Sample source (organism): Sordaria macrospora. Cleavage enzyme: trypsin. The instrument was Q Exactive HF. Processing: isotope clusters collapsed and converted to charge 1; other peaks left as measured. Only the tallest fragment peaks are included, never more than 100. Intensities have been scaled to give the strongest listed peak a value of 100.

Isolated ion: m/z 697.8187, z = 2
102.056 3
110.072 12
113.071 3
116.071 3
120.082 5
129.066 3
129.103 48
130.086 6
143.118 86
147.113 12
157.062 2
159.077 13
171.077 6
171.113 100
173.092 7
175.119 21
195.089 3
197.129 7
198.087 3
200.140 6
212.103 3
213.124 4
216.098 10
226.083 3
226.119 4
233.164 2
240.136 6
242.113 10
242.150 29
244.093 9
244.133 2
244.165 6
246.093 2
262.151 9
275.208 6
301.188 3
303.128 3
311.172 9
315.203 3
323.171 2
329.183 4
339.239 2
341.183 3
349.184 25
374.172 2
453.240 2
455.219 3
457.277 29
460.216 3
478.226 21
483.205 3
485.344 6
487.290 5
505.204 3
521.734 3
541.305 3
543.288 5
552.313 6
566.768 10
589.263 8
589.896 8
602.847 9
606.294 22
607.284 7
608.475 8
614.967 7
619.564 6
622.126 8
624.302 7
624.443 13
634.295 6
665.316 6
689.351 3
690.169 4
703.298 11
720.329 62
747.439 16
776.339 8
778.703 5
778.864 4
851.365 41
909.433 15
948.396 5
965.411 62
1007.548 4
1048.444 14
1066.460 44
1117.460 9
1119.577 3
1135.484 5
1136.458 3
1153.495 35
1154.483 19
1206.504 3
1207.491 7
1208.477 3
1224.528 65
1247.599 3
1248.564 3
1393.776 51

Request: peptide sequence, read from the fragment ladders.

From precursor m/z 697.8187 and charge 2+, the neutral mass comes to 1393.623 Da.

y series (read from the C-terminus; start 19.018, water plus a proton):
y1 175.119: +156.101 = R
y2 262.151: +87.032 = S
y3 349.184: +87.033 = S
y4 478.226: +129.042 = E
y6 720.329: +242.103 = a gap (could be N + Q, in either order)
y7 851.365: +131.036 = M
y8 965.411: +114.046 = N
y9 1066.460: +101.049 = T
y10 1153.495: +87.035 = S
y11 1224.528: +71.033 = A
What is left from the last y ion to MH+: 170.10 = a gap (could be A + V, or G + L/I, in either order)

b series | from N-terminus | start H+ (1.007):
b2 171.113: +170.106 = a gap (could be A + V, or G + L/I, in either order)
b3 242.150: +71.037 = A
b4 329.183: +87.033 = S

Result: <170.106>ASTNM<242.103>ESSR, incomplete where a mass is shown.

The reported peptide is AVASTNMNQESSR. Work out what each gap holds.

170.106: AV, 170.106 by calculation
242.103: NQ, 242.102 by calculation
Whole peptide: calculated 1393.626 Da, measured 1393.623.

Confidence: 99%
Fragment matches: imm. E (102.056), a2 (143.118), AS internal (159.077), b2 (171.113), y1 (175.119), TN-H2O internal (198.087), TN internal (216.098), b3 (242.150), NM internal (246.093), y2 (262.151), a4 (301.188), b4-H2O (311.172), b4 (329.183), y3 (349.184), y4-H2O (460.216), y4 (478.226), y8(2+) (483.205), y5-NH3 (589.263), y6-NH3 (703.298), y6 (720.329), y7 (851.365), y8 (965.411), y9-H2O (1048.444), y9 (1066.460), y10-H2O (1135.484), y10-NH3 (1136.458), y10 (1153.495), y11 (1224.528)